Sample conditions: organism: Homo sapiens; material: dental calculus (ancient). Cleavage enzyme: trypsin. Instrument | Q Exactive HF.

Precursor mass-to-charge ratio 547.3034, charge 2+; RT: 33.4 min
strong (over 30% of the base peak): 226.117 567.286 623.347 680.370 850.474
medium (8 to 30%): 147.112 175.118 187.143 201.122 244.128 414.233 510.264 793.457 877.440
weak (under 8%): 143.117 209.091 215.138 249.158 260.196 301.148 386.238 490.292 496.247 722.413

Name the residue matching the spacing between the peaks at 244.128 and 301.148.
The observed gap, 57.020, agrees with the residue mass of glycine (G), 57.021.

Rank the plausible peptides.
N[+0.9840]KGIIASFSR
Certainty: high

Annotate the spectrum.
175.12 → y1
226.12 → b2-H2O
244.13 → b2
301.15 → b3
386.24 → a4
414.23 → b4
496.25 → y4
567.29 → y5
680.37 → y6
793.46 → y7
850.47 → y8